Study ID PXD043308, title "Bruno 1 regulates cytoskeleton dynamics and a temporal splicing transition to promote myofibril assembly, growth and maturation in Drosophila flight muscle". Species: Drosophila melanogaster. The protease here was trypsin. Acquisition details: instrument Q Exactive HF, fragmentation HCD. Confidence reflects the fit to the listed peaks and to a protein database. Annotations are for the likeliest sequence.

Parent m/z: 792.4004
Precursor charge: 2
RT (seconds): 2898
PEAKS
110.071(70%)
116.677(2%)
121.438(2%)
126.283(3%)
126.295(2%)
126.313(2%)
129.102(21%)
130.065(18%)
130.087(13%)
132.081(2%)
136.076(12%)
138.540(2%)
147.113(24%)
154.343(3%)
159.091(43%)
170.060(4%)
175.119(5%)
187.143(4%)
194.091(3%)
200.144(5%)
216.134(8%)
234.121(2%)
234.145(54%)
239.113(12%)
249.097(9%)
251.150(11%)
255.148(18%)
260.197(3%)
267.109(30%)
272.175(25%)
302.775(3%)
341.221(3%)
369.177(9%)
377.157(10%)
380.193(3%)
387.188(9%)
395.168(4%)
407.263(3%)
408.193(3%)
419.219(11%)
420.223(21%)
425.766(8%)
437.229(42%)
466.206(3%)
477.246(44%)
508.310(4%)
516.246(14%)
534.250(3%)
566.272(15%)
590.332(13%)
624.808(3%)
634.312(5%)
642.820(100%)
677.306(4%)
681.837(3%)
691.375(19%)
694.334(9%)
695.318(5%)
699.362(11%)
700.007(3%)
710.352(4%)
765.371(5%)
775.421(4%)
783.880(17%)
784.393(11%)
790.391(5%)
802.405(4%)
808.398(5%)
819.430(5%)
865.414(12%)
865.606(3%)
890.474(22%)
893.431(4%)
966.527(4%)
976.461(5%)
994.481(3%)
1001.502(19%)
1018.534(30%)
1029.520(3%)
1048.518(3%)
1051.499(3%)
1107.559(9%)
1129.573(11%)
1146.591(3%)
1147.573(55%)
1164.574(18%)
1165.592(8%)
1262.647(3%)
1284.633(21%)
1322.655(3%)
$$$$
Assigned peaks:
- y1 +K, 147.113
- y2 +S, 234.145
- y3 +W, 420.223
- y4 +G, 477.246
- y5 +L, 590.332
- y6 +T, 691.375
- y7 +Q, 819.430
- y8 +A, 890.474
- y9 +Q, 1018.534
- y10 +E, 1147.573
- y11 +H, 1284.633
- y11^2+, 642.820
- y12^2+ +L, 699.362
- b3 +WLH, 437.229
- b4 +E, 566.272
- b5 +Q, 694.334
- b6 +A, 765.371
- b7 +Q, 893.431
- b8 +T, 994.481
- b9 +L, 1107.559
- b10 +G, 1164.574
- y1-18, 129.102
- y1-17, 130.087
- y2-18, 216.134
- y7-17, 802.405
- y9-17, 1001.502
- y10-18, 1129.573
- y11-17^2+, 634.312
- b3-18, 419.219
- b5-17, 677.306
- b8-18, 976.461
- b12-18^2+, 710.352
- a2, 272.175
- precursor-17^2+, 783.880
- internal HE-28, 239.113
- internal HE-18, 249.097
- internal LH, 251.150
- internal HE, 267.109
- internal HEQ-18, 377.157
- internal LHE, 380.193
- internal HEQ, 395.168
- internal HEQA, 466.206
- H immonium, 110.071
- W immonium, 159.091
Peptide call: WLHEQAQTLGWSK
Certainty: near certain
Formula: C73H106N20O20
Error: -1.9 ppm
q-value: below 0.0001
Protein's organism: Drosophila melanogaster
Measured neutral mass: 1582.786 Da
Order taken from the database: none